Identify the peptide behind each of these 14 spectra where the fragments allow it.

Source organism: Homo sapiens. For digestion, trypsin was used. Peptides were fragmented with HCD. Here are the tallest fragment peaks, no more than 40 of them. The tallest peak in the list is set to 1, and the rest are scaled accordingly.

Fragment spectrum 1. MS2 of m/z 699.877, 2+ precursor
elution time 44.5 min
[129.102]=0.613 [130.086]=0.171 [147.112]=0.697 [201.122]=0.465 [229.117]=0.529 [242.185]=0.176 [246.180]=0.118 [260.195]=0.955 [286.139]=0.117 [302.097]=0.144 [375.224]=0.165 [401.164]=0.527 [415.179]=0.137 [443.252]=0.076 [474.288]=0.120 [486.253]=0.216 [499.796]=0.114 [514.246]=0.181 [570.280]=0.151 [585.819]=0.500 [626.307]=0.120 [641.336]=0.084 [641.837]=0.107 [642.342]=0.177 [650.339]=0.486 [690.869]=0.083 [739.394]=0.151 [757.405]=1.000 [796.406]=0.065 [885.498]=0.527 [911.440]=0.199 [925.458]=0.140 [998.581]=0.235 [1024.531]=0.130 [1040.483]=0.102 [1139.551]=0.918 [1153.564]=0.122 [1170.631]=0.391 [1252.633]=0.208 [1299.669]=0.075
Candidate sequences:
1) VEGDLKGPEVDLK [0.50]
2) VEGDLKGPEVDIK [0.50]
I/L variants: identical fragment masses.
Peak labels for the leading candidate:
[129.102]=0.613(y1-H2O) [130.086]=0.171(y1-NH3) [147.112]=0.697(y1) [201.122]=0.465(a2) [229.117]=0.529(b2) [242.185]=0.176(y2-H2O) [246.180]=0.118(none) [260.195]=0.955(y2) [286.139]=0.117(b3) [302.097]=0.144(internal EGD) [375.224]=0.165(y3) [401.164]=0.527(b4) [415.179]=0.137(internal EGDL) [443.252]=0.076(y8(2+)) [474.288]=0.120(y4) [486.253]=0.216(a5) [499.796]=0.114(y9(2+)) [514.246]=0.181(b5) [570.280]=0.151(b11(2+)) [585.819]=0.500(y11(2+)) [626.307]=0.120(none) [641.336]=0.084(y12-H2O(2+)) [641.837]=0.107(y12-H2O(2+) isotope) [642.342]=0.177(b6) [650.339]=0.486(y12(2+)) [690.869]=0.083(p-H2O(2+)) [739.394]=0.151(y7-H2O) [757.405]=1.000(y7) [796.406]=0.065(none) [885.498]=0.527(y8) [911.440]=0.199(none) [925.458]=0.140(b9) [998.581]=0.235(y9) [1024.531]=0.130(b10) [1040.483]=0.102(none) [1139.551]=0.918(b11) [1153.564]=0.122(none) [1170.631]=0.391(y11) [1252.633]=0.208(b12) [1299.669]=0.075(y12)

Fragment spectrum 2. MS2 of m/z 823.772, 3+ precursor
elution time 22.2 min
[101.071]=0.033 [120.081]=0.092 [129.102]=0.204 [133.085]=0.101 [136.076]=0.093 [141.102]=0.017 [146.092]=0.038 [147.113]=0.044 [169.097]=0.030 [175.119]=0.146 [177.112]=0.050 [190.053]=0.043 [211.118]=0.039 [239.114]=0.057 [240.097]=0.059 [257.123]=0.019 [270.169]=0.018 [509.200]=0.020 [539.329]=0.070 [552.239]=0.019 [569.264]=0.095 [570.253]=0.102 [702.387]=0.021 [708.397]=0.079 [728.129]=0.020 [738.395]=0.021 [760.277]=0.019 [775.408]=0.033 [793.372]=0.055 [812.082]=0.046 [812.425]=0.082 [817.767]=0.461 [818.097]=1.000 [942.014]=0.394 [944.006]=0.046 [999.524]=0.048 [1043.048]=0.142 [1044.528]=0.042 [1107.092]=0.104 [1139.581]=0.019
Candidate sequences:
1) QQKSDPIQEIRDLAEITTLDR [0.90]
Peak labels:
[101.071]=0.033(a1) [120.081]=0.092(none) [129.102]=0.204(none) [133.085]=0.101(none) [136.076]=0.093(none) [141.102]=0.017(none) [146.092]=0.038(none) [147.113]=0.044(none) [169.097]=0.030(none) [175.119]=0.146(y1) [177.112]=0.050(none) [190.053]=0.043(none) [211.118]=0.039(none) [239.114]=0.057(b2-H2O) [240.097]=0.059(b2-NH3) [257.123]=0.019(b2) [270.169]=0.018(none) [509.200]=0.020(none) [539.329]=0.070(none) [552.239]=0.019(none) [569.264]=0.095(b5-H2O) [570.253]=0.102(b5-NH3) [702.387]=0.021(none) [708.397]=0.079(y12(2+)) [728.129]=0.020(none) [738.395]=0.021(y19(3+)) [760.277]=0.019(none) [775.408]=0.033(none) [793.372]=0.055(none) [812.082]=0.046(none) [812.425]=0.082(none) [817.767]=0.461(p-H2O(3+)) [818.097]=1.000(p-NH3(3+)) [942.014]=0.394(y16(2+)) [944.006]=0.046(none) [999.524]=0.048(y17(2+)) [1043.048]=0.142(y18(2+)) [1044.528]=0.042(none) [1107.092]=0.104(y19(2+)) [1139.581]=0.019(b20-NH3(2+))

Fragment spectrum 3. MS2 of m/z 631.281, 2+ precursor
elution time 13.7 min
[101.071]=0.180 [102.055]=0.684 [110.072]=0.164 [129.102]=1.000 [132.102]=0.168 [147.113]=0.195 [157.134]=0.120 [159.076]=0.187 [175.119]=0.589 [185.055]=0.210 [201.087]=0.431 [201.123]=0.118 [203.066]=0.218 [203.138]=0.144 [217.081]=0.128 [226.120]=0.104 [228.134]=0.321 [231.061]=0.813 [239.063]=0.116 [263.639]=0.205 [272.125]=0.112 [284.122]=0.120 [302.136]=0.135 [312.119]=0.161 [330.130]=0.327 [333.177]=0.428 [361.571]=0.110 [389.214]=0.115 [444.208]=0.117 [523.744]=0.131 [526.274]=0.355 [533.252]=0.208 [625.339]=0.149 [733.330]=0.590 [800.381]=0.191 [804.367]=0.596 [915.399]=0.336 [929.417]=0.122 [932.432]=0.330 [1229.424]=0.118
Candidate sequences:
1) DDVQAAEAEAN(deam)K [0.99]
Peak labels:
[101.071]=0.180(Q immonium) [102.055]=0.684(E immonium) [110.072]=0.164(none) [129.102]=1.000(y1-H2O) [132.102]=0.168(none) [147.113]=0.195(y1) [157.134]=0.120(none) [159.076]=0.187(none) [175.119]=0.589(none) [185.055]=0.210(none) [201.087]=0.431(internal AE) [201.123]=0.118(none) [203.066]=0.218(a2) [203.138]=0.144(none) [217.081]=0.128(none) [226.120]=0.104(none) [228.134]=0.321(internal VQ) [231.061]=0.813(b2) [239.063]=0.116(none) [263.639]=0.205(none) [272.125]=0.112(internal AAE) [284.122]=0.120(none) [302.136]=0.135(a3) [312.119]=0.161(b3-H2O) [330.130]=0.327(b3) [333.177]=0.428(y3) [361.571]=0.110(none) [389.214]=0.115(none) [444.208]=0.117(y4-H2O) [523.744]=0.131(none) [526.274]=0.355(none) [533.252]=0.208(y5) [625.339]=0.149(none) [733.330]=0.590(y7) [800.381]=0.191(none) [804.367]=0.596(y8) [915.399]=0.336(y9-NH3) [929.417]=0.122(none) [932.432]=0.330(y9) [1229.424]=0.118(none)

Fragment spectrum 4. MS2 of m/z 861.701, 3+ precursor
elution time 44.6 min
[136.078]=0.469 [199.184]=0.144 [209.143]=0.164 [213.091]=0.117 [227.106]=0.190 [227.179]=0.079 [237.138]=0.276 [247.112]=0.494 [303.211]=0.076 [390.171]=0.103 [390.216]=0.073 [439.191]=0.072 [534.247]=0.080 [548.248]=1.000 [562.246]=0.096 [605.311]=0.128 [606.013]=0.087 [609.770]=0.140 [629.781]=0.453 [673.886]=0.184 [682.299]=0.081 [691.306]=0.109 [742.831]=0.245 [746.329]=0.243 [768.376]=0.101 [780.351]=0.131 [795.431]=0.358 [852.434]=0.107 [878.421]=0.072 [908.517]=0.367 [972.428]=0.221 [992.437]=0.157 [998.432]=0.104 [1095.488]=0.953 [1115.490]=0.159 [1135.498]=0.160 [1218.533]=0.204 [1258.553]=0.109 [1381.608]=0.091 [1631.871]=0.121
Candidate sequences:
1) YMFRMGTPDPEYPDDYSQGGTR [0.90]
Peak labels:
[136.078]=0.469(Y immonium) [199.184]=0.144(none) [209.143]=0.164(none) [213.091]=0.117(internal PD) [227.106]=0.190(internal PE) [227.179]=0.079(none) [237.138]=0.276(none) [247.112]=0.494(none) [303.211]=0.076(none) [390.171]=0.103(internal PEY) [390.216]=0.073(y4) [439.191]=0.072(internal PDPE) [534.247]=0.080(none) [548.248]=1.000(y10(2+)) [562.246]=0.096(none) [605.311]=0.128(y6) [606.013]=0.087(none) [609.770]=0.140(none) [629.781]=0.453(y11(2+)) [673.886]=0.184(none) [682.299]=0.081(none) [691.306]=0.109(none) [742.831]=0.245(y13(2+)) [746.329]=0.243(none) [768.376]=0.101(y7) [780.351]=0.131(none) [795.431]=0.358(none) [852.434]=0.107(none) [878.421]=0.072(none) [908.517]=0.367(none) [972.428]=0.221(none) [992.437]=0.157(none) [998.432]=0.104(y9) [1095.488]=0.953(y10) [1115.490]=0.159(none) [1135.498]=0.160(none) [1218.533]=0.204(none) [1258.553]=0.109(y11) [1381.608]=0.091(none) [1631.871]=0.121(none)

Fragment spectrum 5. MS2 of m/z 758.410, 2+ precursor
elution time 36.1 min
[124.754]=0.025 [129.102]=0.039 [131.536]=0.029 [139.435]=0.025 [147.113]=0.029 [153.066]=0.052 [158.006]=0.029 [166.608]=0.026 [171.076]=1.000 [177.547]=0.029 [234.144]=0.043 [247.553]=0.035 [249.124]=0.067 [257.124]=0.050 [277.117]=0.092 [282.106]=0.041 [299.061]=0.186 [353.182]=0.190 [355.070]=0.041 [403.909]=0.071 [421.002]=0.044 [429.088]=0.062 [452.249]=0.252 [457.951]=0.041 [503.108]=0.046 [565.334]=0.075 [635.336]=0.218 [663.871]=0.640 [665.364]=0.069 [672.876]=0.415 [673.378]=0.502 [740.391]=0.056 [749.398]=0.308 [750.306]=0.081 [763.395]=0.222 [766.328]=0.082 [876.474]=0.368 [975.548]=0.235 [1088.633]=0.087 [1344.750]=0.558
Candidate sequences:
1) (ac)-EQQIVIQSSGGLSK [0.90]
Peak labels:
[124.754]=0.025(none) [129.102]=0.039(y1-H2O) [131.536]=0.029(none) [139.435]=0.025(none) [147.113]=0.029(y1) [153.066]=0.052(none) [158.006]=0.029(none) [166.608]=0.026(none) [171.076]=1.000(none) [177.547]=0.029(none) [234.144]=0.043(y2) [247.553]=0.035(none) [249.124]=0.067(none) [257.124]=0.050(internal QQ) [277.117]=0.092(none) [282.106]=0.041(b2-H2O) [299.061]=0.186(none) [353.182]=0.190(none) [355.070]=0.041(none) [403.909]=0.071(none) [421.002]=0.044(none) [429.088]=0.062(none) [452.249]=0.252(none) [457.951]=0.041(none) [503.108]=0.046(none) [565.334]=0.075(none) [635.336]=0.218(y7) [663.871]=0.640(y13-H2O(2+)) [665.364]=0.069(none) [672.876]=0.415(y13(2+)) [673.378]=0.502(y13(2+) isotope) [740.391]=0.056(none) [749.398]=0.308(p-H2O(2+)) [750.306]=0.081(none) [763.395]=0.222(y8) [766.328]=0.082(none) [876.474]=0.368(y9) [975.548]=0.235(y10) [1088.633]=0.087(y11) [1344.750]=0.558(y13)

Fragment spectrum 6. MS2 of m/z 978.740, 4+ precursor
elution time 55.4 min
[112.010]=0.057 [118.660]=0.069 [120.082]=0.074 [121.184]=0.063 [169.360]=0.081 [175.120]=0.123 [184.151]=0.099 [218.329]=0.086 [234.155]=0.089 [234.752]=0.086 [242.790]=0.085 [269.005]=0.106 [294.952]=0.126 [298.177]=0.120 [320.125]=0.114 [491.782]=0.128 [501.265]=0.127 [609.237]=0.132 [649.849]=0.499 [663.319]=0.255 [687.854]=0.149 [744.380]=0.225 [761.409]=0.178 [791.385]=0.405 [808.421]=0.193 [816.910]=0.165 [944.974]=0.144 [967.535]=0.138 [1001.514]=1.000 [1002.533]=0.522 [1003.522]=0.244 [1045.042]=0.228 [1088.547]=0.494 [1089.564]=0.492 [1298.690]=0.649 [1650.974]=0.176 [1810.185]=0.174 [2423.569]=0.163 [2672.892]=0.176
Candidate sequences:
1) QTIAHQQQQLTNLQMAAVTMGFGDPLSPLQSMAAQR with an M+1 precursor [0.50]
Peak labels:
[112.010]=0.057(none) [118.660]=0.069(none) [120.082]=0.074(F immonium) [121.184]=0.063(none) [169.360]=0.081(none) [175.120]=0.123(y1) [184.151]=0.099(none) [218.329]=0.086(none) [234.155]=0.089(none) [234.752]=0.086(none) [242.790]=0.085(none) [269.005]=0.106(none) [294.952]=0.126(none) [298.177]=0.120(internal PLS) [320.125]=0.114(internal FGD) [491.782]=0.128(none) [501.265]=0.127(y9(2+)) [609.237]=0.132(none) [649.849]=0.499(y12(2+)) [663.319]=0.255(y6) [687.854]=0.149(none) [744.380]=0.225(b13-NH3(2+)) [761.409]=0.178(none) [791.385]=0.405(y7) [808.421]=0.193(b14-NH3(2+)) [816.910]=0.165(none) [944.974]=0.144(b17-NH3(2+)) [967.535]=0.138(none) [1001.514]=1.000(y9) [1002.533]=0.522(none) [1003.522]=0.244(none) [1045.042]=0.228(b19-NH3(2+)) [1088.547]=0.494(y10) [1089.564]=0.492(none) [1298.690]=0.649(y12) [1650.974]=0.176(none) [1810.185]=0.174(none) [2423.569]=0.163(none) [2672.892]=0.176(none)

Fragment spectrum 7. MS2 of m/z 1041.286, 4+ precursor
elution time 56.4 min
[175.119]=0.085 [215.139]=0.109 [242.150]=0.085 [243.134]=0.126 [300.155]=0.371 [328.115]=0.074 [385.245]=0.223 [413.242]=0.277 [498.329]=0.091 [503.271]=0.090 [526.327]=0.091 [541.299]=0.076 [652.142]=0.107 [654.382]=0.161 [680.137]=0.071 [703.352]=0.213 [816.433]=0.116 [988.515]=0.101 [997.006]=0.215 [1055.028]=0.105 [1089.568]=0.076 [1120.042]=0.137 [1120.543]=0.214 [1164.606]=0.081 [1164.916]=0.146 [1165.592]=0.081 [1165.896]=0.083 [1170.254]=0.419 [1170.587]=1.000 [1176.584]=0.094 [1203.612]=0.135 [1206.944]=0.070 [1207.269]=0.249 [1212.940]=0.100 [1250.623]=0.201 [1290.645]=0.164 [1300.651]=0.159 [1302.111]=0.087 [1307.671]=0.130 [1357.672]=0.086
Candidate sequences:
1) LEGLIQPDDLINQLTFIMDANQTYLVSERLEREER [0.90]
Peak labels:
[175.119]=0.085(y1) [215.139]=0.109(a2) [242.150]=0.085(internal IQ) [243.134]=0.126(b2) [300.155]=0.371(b3) [328.115]=0.074(internal PDD) [385.245]=0.223(a4) [413.242]=0.277(b4) [498.329]=0.091(a5) [503.271]=0.090(none) [526.327]=0.091(b5) [541.299]=0.076(none) [652.142]=0.107(none) [654.382]=0.161(b6) [680.137]=0.071(none) [703.352]=0.213(y17(3+)) [816.433]=0.116(none) [988.515]=0.101(none) [997.006]=0.215(y16(2+)) [1055.028]=0.105(none) [1089.568]=0.076(none) [1120.042]=0.137(y18(2+)) [1120.543]=0.214(y18(2+) isotope) [1164.606]=0.081(none) [1164.916]=0.146(none) [1165.592]=0.081(none) [1165.896]=0.083(none) [1170.254]=0.419(y29(3+)) [1170.587]=1.000(y29(3+) isotope) [1176.584]=0.094(y19(2+)) [1203.612]=0.135(y9) [1206.944]=0.070(none) [1207.269]=0.249(none) [1212.940]=0.100(y30(3+)) [1250.623]=0.201(y31(3+)) [1290.645]=0.164(none) [1300.651]=0.159(y21(2+)) [1302.111]=0.087(none) [1307.671]=0.130(none) [1357.672]=0.086(none)

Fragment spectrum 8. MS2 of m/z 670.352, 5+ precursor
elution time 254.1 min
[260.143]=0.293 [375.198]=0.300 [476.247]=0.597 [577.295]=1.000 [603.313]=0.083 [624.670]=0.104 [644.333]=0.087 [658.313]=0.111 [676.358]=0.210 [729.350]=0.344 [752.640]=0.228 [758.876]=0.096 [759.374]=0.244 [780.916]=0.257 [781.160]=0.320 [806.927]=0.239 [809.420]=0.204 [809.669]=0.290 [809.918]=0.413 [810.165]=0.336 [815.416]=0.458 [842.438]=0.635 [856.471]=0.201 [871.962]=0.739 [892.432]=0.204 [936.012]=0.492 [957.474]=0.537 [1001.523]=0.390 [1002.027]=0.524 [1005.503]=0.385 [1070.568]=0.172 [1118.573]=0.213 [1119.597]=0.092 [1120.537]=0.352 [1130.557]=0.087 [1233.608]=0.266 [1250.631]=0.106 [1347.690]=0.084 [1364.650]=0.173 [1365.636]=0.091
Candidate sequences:
1) LDLAGRDLTDYLMKILTERGYSFVTTAER [0.90]
Peak labels:
[260.143]=0.293(internal MK) [375.198]=0.300(y3) [476.247]=0.597(y4) [577.295]=1.000(y5) [603.313]=0.083(none) [624.670]=0.104(none) [644.333]=0.087(none) [658.313]=0.111(none) [676.358]=0.210(y6) [729.350]=0.344(none) [752.640]=0.228(none) [758.876]=0.096(y13(2+)) [759.374]=0.244(none) [780.916]=0.257(none) [781.160]=0.320(none) [806.927]=0.239(none) [809.420]=0.204(none) [809.669]=0.290(none) [809.918]=0.413(none) [810.165]=0.336(none) [815.416]=0.458(y14(2+)) [842.438]=0.635(b22(3+)) [856.471]=0.201(none) [871.962]=0.739(y15(2+)) [892.432]=0.204(none) [936.012]=0.492(y16(2+)) [957.474]=0.537(none) [1001.523]=0.390(y17(2+)) [1002.027]=0.524(y17(2+) isotope) [1005.503]=0.385(none) [1070.568]=0.172(b10) [1118.573]=0.213(none) [1119.597]=0.092(none) [1120.537]=0.352(none) [1130.557]=0.087(y10) [1233.608]=0.266(b11) [1250.631]=0.106(none) [1347.690]=0.084(none) [1364.650]=0.173(none) [1365.636]=0.091(none)

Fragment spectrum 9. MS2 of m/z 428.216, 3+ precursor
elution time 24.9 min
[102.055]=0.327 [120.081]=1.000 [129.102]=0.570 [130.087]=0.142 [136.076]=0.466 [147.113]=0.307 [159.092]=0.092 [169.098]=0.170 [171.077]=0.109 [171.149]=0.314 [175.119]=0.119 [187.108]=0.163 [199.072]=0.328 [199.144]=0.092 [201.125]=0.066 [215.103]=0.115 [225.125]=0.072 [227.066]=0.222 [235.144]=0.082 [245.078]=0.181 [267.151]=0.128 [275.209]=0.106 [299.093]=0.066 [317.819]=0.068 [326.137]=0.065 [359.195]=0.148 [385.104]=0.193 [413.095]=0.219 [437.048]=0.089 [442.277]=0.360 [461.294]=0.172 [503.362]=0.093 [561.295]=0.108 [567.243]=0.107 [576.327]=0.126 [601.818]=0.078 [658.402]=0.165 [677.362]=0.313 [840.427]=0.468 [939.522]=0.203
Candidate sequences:
1) (ac)-SDVVYTDWKK [0.99]
Peak labels:
[102.055]=0.327(a1) [120.081]=1.000(none) [129.102]=0.570(y1-H2O) [130.087]=0.142(y1-NH3) [136.076]=0.466(Y immonium) [147.113]=0.307(y1) [159.092]=0.092(W immonium) [169.098]=0.170(none) [171.077]=0.109(none) [171.149]=0.314(none) [175.119]=0.119(none) [187.108]=0.163(none) [199.072]=0.328(none) [199.144]=0.092(none) [201.125]=0.066(none) [215.103]=0.115(none) [225.125]=0.072(none) [227.066]=0.222(b2-H2O) [235.144]=0.082(none) [245.078]=0.181(b2) [267.151]=0.128(none) [275.209]=0.106(y2) [299.093]=0.066(none) [317.819]=0.068(none) [326.137]=0.065(b3-H2O) [359.195]=0.148(none) [385.104]=0.193(none) [413.095]=0.219(none) [437.048]=0.089(none) [442.277]=0.360(none) [461.294]=0.172(y3) [503.362]=0.093(none) [561.295]=0.108(none) [567.243]=0.107(none) [576.327]=0.126(none) [601.818]=0.078(none) [658.402]=0.165(none) [677.362]=0.313(y5) [840.427]=0.468(y6) [939.522]=0.203(none)

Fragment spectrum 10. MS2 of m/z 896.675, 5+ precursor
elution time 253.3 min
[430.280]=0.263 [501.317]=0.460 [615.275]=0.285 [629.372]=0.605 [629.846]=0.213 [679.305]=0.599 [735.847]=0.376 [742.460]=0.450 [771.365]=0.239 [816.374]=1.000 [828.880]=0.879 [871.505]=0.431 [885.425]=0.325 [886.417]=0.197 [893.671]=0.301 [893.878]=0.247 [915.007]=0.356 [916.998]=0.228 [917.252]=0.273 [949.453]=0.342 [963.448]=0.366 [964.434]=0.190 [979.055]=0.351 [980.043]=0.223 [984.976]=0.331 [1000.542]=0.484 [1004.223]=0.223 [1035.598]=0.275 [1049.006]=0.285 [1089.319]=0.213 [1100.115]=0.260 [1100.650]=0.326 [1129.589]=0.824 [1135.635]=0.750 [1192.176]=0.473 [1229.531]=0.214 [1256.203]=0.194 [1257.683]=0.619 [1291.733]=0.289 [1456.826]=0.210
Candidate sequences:
1) KLEGDASDFHEQIADLQAQIAELKMQLAKKEEELQAALAR [0.99]
Peak labels:
[430.280]=0.263(y4) [501.317]=0.460(y5) [615.275]=0.285(b11(2+)) [629.372]=0.605(y6) [629.846]=0.213(none) [679.305]=0.599(b12(2+)) [735.847]=0.376(b13(2+)) [742.460]=0.450(y7) [771.365]=0.239(b14(2+)) [816.374]=1.000(b8) [828.880]=0.879(b15(2+)) [871.505]=0.431(y8) [885.425]=0.325(b16(2+)) [886.417]=0.197(none) [893.671]=0.301(none) [893.878]=0.247(none) [915.007]=0.356(y16(2+)) [916.998]=0.228(none) [917.252]=0.273(none) [949.453]=0.342(b17(2+)) [963.448]=0.366(b9) [964.434]=0.190(none) [979.055]=0.351(y17(2+)) [980.043]=0.223(none) [984.976]=0.331(b18(2+)) [1000.542]=0.484(y9) [1004.223]=0.223(none) [1035.598]=0.275(y18(2+)) [1049.006]=0.285(b19(2+)) [1089.319]=0.213(none) [1100.115]=0.260(y19(2+)) [1100.650]=0.326(none) [1129.589]=0.824(y10) [1135.635]=0.750(y20(2+)) [1192.176]=0.473(y21(2+)) [1229.531]=0.214(b11) [1256.203]=0.194(y22(2+)) [1257.683]=0.619(y11) [1291.733]=0.289(y23(2+)) [1456.826]=0.210(y13)

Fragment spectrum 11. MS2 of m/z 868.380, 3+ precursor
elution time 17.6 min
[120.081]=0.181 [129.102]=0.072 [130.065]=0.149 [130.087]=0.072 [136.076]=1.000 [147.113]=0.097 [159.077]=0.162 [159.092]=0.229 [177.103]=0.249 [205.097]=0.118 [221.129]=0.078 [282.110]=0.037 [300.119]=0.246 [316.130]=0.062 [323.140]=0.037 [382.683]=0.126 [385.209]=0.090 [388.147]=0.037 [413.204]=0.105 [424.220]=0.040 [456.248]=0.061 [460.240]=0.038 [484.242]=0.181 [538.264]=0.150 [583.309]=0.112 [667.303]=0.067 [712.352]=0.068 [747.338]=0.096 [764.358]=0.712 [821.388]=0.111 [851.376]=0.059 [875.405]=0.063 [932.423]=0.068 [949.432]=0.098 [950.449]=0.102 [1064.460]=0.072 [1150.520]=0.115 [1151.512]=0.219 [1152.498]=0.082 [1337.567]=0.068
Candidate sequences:
1) (carb)-GFYPSDISVEWESNGQPENNYK [0.90]
Peak labels:
[120.081]=0.181(F immonium) [129.102]=0.072(y1-H2O) [130.065]=0.149(none) [130.087]=0.072(y1-NH3) [136.076]=1.000(Y immonium) [147.113]=0.097(y1) [159.077]=0.162(none) [159.092]=0.229(W immonium) [177.103]=0.249(none) [205.097]=0.118(none) [221.129]=0.078(none) [282.110]=0.037(internal PSD-H2O) [300.119]=0.246(internal PSD) [316.130]=0.062(internal EW) [323.140]=0.037(none) [382.683]=0.126(y6(2+)) [385.209]=0.090(none) [388.147]=0.037(internal ESNG) [413.204]=0.105(internal PSDI) [424.220]=0.040(y3) [456.248]=0.061(none) [460.240]=0.038(none) [484.242]=0.181(none) [538.264]=0.150(y4) [583.309]=0.112(none) [667.303]=0.067(y5) [712.352]=0.068(none) [747.338]=0.096(y6-NH3) [764.358]=0.712(y6) [821.388]=0.111(none) [851.376]=0.059(none) [875.405]=0.063(none) [932.423]=0.068(none) [949.432]=0.098(y8) [950.449]=0.102(none) [1064.460]=0.072(none) [1150.520]=0.115(y10) [1151.512]=0.219(none) [1152.498]=0.082(none) [1337.567]=0.068(none)

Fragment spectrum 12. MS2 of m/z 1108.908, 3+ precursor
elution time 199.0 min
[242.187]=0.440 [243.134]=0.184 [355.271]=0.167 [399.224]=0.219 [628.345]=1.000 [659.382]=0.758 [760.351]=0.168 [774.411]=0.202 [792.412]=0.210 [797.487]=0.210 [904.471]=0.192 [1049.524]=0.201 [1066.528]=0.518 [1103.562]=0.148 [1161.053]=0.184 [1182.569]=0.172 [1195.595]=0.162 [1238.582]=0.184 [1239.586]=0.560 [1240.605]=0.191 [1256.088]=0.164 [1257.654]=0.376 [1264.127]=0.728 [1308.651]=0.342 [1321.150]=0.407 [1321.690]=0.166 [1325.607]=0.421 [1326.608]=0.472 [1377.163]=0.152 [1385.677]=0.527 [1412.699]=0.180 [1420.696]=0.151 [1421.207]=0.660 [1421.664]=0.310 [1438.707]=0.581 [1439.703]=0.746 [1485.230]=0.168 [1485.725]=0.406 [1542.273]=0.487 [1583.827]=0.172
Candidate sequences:
1) LKLEAELGNMQGLVEDFKNKYEDEINKR with an M+1 precursor [0.85]
Peak labels:
[242.187]=0.440(b2) [243.134]=0.184(none) [355.271]=0.167(b3) [399.224]=0.219(internal GLVE) [628.345]=1.000(none) [659.382]=0.758(y5) [760.351]=0.168(none) [774.411]=0.202(y6) [792.412]=0.210(y12(2+)) [797.487]=0.210(b7) [904.471]=0.192(none) [1049.524]=0.201(none) [1066.528]=0.518(y8) [1103.562]=0.148(none) [1161.053]=0.184(none) [1182.569]=0.172(none) [1195.595]=0.162(none) [1238.582]=0.184(none) [1239.586]=0.560(none) [1240.605]=0.191(none) [1256.088]=0.164(none) [1257.654]=0.376(none) [1264.127]=0.728(y21(2+)) [1308.651]=0.342(y10) [1321.150]=0.407(none) [1321.690]=0.166(none) [1325.607]=0.421(none) [1326.608]=0.472(none) [1377.163]=0.152(none) [1385.677]=0.527(none) [1412.699]=0.180(none) [1420.696]=0.151(y24(2+)) [1421.207]=0.660(y24(2+) isotope) [1421.664]=0.310(none) [1438.707]=0.581(none) [1439.703]=0.746(none) [1485.230]=0.168(y25(2+)) [1485.725]=0.406(y25(2+) isotope) [1542.273]=0.487(none) [1583.827]=0.172(y12)

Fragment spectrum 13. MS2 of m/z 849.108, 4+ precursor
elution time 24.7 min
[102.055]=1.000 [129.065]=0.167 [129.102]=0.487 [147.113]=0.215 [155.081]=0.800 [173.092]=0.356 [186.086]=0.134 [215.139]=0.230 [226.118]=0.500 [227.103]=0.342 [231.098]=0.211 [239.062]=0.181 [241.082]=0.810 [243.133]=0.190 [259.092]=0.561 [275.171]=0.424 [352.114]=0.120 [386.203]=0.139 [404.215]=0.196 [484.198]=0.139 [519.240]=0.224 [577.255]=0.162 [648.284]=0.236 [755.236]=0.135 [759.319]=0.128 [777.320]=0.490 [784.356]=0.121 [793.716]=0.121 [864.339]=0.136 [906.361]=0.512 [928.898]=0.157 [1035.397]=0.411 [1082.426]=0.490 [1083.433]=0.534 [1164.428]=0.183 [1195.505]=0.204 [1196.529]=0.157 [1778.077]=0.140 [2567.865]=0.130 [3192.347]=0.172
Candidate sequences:
1) ATAPEVKEEEGEKEEEEGQEEEEEEDEGAK with an M+1 precursor [0.90]
Peak labels:
[102.055]=1.000(E immonium) [129.065]=0.167(none) [129.102]=0.487(y1-H2O) [147.113]=0.215(y1) [155.081]=0.800(b2-H2O) [173.092]=0.356(b2) [186.086]=0.134(none) [215.139]=0.230(none) [226.118]=0.500(b3-H2O) [227.103]=0.342(none) [231.098]=0.211(none) [239.062]=0.181(none) [241.082]=0.810(none) [243.133]=0.190(none) [259.092]=0.561(none) [275.171]=0.424(y3) [352.114]=0.120(none) [386.203]=0.139(y4-H2O) [404.215]=0.196(y4) [484.198]=0.139(none) [519.240]=0.224(y5) [577.255]=0.162(none) [648.284]=0.236(y6) [755.236]=0.135(none) [759.319]=0.128(y7-H2O) [777.320]=0.490(y7) [784.356]=0.121(none) [793.716]=0.121(none) [864.339]=0.136(none) [906.361]=0.512(y8) [928.898]=0.157(none) [1035.397]=0.411(y9) [1082.426]=0.490(none) [1083.433]=0.534(none) [1164.428]=0.183(none) [1195.505]=0.204(none) [1196.529]=0.157(none) [1778.077]=0.140(none) [2567.865]=0.130(none) [3192.347]=0.172(none)

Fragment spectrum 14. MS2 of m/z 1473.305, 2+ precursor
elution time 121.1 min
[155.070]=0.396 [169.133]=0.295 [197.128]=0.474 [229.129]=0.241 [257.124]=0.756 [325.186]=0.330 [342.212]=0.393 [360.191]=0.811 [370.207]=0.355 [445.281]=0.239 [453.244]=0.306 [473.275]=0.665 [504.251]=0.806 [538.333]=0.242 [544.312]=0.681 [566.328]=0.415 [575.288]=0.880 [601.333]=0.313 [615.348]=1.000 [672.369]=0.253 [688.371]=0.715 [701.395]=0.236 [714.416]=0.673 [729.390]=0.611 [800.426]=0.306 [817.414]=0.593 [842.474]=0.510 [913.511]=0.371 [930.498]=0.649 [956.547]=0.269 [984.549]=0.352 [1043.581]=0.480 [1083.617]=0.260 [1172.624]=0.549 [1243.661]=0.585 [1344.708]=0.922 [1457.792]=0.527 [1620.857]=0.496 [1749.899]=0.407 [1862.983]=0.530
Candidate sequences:
1) IGAGAPVYLAAVLEYLTAEILELAGNASR [0.99]
Peak labels:
[155.070]=0.396(none) [169.133]=0.295(internal PV-CO) [197.128]=0.474(internal PV) [229.129]=0.241(none) [257.124]=0.756(internal GAGA) [325.186]=0.330(internal GAPV) [342.212]=0.393(a5) [360.191]=0.811(internal PVY) [370.207]=0.355(b5) [445.281]=0.239(none) [453.244]=0.306(none) [473.275]=0.665(internal PVYL) [504.251]=0.806(y5) [538.333]=0.242(a7) [544.312]=0.681(internal PVYLA) [566.328]=0.415(b7) [575.288]=0.880(y6) [601.333]=0.313(none) [615.348]=1.000(internal PVYLAA) [672.369]=0.253(none) [688.371]=0.715(y7) [701.395]=0.236(a8) [714.416]=0.673(none) [729.390]=0.611(b8) [800.426]=0.306(none) [817.414]=0.593(y8) [842.474]=0.510(b9) [913.511]=0.371(b10) [930.498]=0.649(y9) [956.547]=0.269(a11) [984.549]=0.352(b11) [1043.581]=0.480(y10) [1083.617]=0.260(b12) [1172.624]=0.549(y11) [1243.661]=0.585(y12) [1344.708]=0.922(y13) [1457.792]=0.527(y14) [1620.857]=0.496(y15) [1749.899]=0.407(y16) [1862.983]=0.530(y17)